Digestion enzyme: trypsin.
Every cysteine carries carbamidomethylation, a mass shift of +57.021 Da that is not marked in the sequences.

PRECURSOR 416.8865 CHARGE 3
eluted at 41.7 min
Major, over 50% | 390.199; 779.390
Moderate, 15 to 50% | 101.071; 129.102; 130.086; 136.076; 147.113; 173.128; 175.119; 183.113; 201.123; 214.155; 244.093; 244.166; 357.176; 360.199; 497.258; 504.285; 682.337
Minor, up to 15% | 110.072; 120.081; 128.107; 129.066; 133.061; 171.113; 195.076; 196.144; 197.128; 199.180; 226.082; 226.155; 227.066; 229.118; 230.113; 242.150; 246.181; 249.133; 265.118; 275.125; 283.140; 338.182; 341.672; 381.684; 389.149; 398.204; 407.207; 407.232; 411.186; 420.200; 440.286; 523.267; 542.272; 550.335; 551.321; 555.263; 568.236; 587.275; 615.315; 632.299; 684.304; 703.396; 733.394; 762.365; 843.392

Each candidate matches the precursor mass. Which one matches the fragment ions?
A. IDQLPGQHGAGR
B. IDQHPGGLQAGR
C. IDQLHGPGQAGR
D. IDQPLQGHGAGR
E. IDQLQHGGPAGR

Option A.

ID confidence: confident, 99%
Interpreted peaks:
imm Q: 101.071
imm H: 110.072
internal GA: 129.066
y1: 175.119
a2: 201.123
internal QL-CO: 214.155
b2: 229.118
internal QL: 242.150
internal DQ: 244.093
y5++: 249.133
internal PGQ: 283.140
y7++: 341.672
b3: 357.176
y4: 360.199
y8-NH3++: 381.684
y8++: 390.199
internal PGQH: 420.200
y5: 497.258
y7: 682.337
y8-NH3: 762.365
y8: 779.390